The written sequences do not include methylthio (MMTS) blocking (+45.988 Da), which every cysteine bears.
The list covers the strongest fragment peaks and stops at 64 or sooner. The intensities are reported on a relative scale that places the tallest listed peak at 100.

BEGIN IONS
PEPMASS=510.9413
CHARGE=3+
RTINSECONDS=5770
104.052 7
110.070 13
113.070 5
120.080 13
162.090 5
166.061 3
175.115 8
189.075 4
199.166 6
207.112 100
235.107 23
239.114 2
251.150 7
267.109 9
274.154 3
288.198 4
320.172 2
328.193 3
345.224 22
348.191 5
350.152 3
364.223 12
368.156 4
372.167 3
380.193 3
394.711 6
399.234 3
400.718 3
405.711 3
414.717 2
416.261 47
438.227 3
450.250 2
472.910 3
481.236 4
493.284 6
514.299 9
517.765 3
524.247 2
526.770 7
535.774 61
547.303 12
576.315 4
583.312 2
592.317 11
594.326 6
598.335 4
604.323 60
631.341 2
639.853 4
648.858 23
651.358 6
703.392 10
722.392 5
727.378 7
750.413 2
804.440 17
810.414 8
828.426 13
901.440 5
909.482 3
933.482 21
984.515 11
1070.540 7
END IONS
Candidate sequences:
#1 SFLIHETVGMAGIR	0.99
Theoretical neutral mass: 1529.8024 Da | Explained intensity: 82% | Neutral mass: 1529.802 Da
What each peak is: imm(M) = 104.052, imm(H) = 110.070, imm(F) = 120.080, a2 = 207.112, b2 = 235.107, int(HE-CO) = 239.114, int(IH) = 251.150, int(HE) = 267.109, y5^2 = 274.154, y3 = 345.224, b3 = 348.191, int(HET) = 368.156, int(IHE) = 380.193, y4-NH3 = 399.234, b7-H2O^2 = 405.711, b7^2 = 414.717, y4 = 416.261, y10-H2O^2 = 526.770, y10^2 = 535.774, y5 = 547.303, y11-H2O^2 = 583.312, y11^2 = 592.317, b5 = 598.335, y6 = 604.323, y12-H2O^2 = 639.853, y12^2 = 648.858, y7 = 703.392, y13^2 = 722.392, b6 = 727.378, y8 = 804.440, b7-H2O = 810.414, b7 = 828.426, b8-H2O = 909.482, y9 = 933.482, b9 = 984.515, y10 = 1070.540

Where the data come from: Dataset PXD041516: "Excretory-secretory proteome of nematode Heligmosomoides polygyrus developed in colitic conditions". The sample comes from Heligmosomoides polygyrus bakeri. Experimental condition: material: excretory-secretory products; time: L4 stage (6 days post infection). Cleaved with trypsin. MS instrument: LTQ Orbitrap Elite.